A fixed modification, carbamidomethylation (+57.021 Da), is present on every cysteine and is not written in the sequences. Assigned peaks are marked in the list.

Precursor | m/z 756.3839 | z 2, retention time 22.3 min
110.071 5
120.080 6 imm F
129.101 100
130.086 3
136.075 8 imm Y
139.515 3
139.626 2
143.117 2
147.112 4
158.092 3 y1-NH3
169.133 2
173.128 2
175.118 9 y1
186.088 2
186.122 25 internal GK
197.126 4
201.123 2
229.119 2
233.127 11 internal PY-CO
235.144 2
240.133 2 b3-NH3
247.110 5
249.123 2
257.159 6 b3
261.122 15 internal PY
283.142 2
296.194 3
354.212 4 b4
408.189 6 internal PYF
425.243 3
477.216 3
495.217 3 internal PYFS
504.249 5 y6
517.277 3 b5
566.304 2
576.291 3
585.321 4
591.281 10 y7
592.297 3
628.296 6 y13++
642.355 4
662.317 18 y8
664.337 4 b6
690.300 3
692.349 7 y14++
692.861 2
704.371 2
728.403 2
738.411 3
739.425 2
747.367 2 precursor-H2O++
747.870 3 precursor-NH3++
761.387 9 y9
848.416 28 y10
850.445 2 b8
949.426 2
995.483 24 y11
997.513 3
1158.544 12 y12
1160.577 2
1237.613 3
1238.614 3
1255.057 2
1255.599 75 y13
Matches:
- AGKPYFSVASGGGTGR, very strong
Molecular formula: C66H102N20O21; Calculated mass: 1510.7528 Da; Matched intensity: 61%; Bonds covered: 10 of 15; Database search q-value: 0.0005; Termini: one end was not made by the enzyme; Residues whose order the peaks leave open: A1-G2, G11-G15

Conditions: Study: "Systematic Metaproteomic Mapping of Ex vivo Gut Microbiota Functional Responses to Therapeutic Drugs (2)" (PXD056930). Experimental condition: organism: human gut metagenome; material: feces (ex vivo cultured gut microbiota). Peptides were generated by digestion with trypsin. Data were collected with HCD fragmentation on Orbitrap Exploris 480.